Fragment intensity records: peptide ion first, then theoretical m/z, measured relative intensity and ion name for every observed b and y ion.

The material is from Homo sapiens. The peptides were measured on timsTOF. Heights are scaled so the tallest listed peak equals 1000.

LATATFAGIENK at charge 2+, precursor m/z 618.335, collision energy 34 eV
261.156;645 y2, 286.176;733 b3, 357.213;417 b4, 390.198;933 y3, 458.261;117 b5,
503.282;233 y4, 560.304;133 y5, 605.329;122 b6, 631.341;578 y6, 733.388;317 b8,
778.409;1000 y7, 879.457;689 y8, 950.494;344 y9, 975.515;311 b10, 1051.542;411 y10,
1122.579;50 y11

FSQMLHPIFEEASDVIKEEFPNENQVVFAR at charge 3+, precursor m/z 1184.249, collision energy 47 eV
246.156;619 y2, 591.361;1000 y5, 607.291;714 b5, 719.420;762 y6, 744.350;343 b6,
833.463;771 y7, 910.471;638 y15 2+, 922.948;390 b16 2+, 960.005;428 y16 2+, 962.505;647 y8,
1051.517;571 b18 2+, 1061.034;505 y18 2+, 1116.038;647 b19 2+, 1173.601;457 y10, 1189.572;495 b20 2+,
1230.598;543 b10, 1404.198;428 y24 2+

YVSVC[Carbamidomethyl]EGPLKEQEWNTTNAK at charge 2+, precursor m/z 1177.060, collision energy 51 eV
433.241;672 y4, 449.239;1000 b4, 648.331;731 y6, 795.334;567 b7, 834.410;134 y7,
963.453;702 y8, 1220.554;134 y10, 1615.807;492 y14

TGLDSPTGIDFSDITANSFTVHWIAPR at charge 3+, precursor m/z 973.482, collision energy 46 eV
343.209;695 y3, 390.219;1000 y6 2+, 456.293;333 y4, 642.372;815 y5, 729.341;440 b8,
750.391;539 y13 2+, 779.431;426 y6, 806.933;390 y14 2+, 842.425;64 b9, 878.500;596 y7,
907.963;369 y16 2+, 979.547;454 y8, 981.497;610 y17 2+, 1039.010;518 y18 2+, 1095.553;135 y19 2+,
1104.521;397 b11, 1306.580;192 b13, 1612.859;667 y14

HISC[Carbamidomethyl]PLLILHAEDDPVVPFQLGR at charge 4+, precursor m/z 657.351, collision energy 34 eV
251.150;288 b2, 473.283;358 y4, 498.213;265 b4, 620.352;544 y5, 628.353;491 b11 2+,
708.350;177 b6, 717.404;230 y6, 750.387;743 b13 2+, 807.901;1000 b14 2+, 816.473;102 y7,
856.427;363 b15 2+, 905.961;327 b16 2+, 934.518;257 b8, 1047.602;203 b9

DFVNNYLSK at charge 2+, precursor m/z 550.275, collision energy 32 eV
234.145;352 y2, 263.103;457 b2, 347.229;251 y3, 362.171;367 b3, 510.292;241 y4,
590.257;211 b5, 624.335;226 y5, 738.378;1000 y6, 837.446;317 y7, 984.515;296 y8

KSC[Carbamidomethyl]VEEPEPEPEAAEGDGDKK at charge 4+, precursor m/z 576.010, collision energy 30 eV
275.208;575 y2, 281.645;371 y5 2+, 367.163;389 b6 2+, 447.256;563 y4, 475.233;497 b4,
558.762;539 y11 2+, 604.276;515 b5, 619.305;473 y6, 623.283;365 y12 2+, 671.810;976 y13 2+,
733.319;1000 b6, 736.331;204 y14 2+, 748.347;335 y7, 777.343;449 b14 2+, 819.384;521 y8,
830.371;443 b7, 890.421;72 y9, 959.414;281 b8, 963.434;383 y18 2+, 1019.464;341 y10,
1116.517;509 y11, 1342.612;228 y13

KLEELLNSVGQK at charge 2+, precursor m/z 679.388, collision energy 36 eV
242.186;578 b2, 275.171;438 y2, 332.193;562 y3, 371.229;1000 b3, 431.261;961 y4,
500.271;820 b4, 518.293;602 y5, 632.336;609 y6, 726.440;141 b6, 745.420;234 y7,
840.483;492 b7, 858.504;648 y8, 927.515;695 b8, 987.547;633 y9, 1026.583;94 b9,
1116.589;266 y10, 1211.663;445 b11, 1229.674;70 y11

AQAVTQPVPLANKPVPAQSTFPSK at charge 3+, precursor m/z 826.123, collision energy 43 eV
271.140;425 b3, 331.198;681 y3, 370.208;375 b4, 471.256;262 b5, 478.266;450 y4,
481.751;419 y9 2+, 579.811;562 y11 2+, 599.315;781 b6, 666.346;538 y6, 700.880;331 y13 2+,
792.941;650 y15 2+, 795.436;387 b8, 841.467;337 y16 2+, 841.983;525 b17 2+, 865.441;319 y8,
939.528;675 y18 2+, 949.528;81 b19 2+, 962.494;344 y9, 1054.081;244 y20 2+, 1103.615;350 y21 2+,
1139.134;256 y22 2+, 1158.615;1000 y11, 1286.710;69 y12, 1400.753;394 y13, 1682.959;56 b17

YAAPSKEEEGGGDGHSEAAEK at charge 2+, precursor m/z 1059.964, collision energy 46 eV
547.272;641 y5, 771.363;146 y7, 828.385;553 y8, 943.412;699 y9, 1005.452;369 b9,
1062.474;602 b10, 1114.476;680 y12, 1291.544;1000 b13, 1372.561;485 y14, 1501.604;214 y15

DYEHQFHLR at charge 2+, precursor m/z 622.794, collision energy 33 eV
288.203;296 y2, 545.199;591 b4, 572.330;401 y4, 700.389;1000 y5, 837.448;239 y6,
966.490;345 y7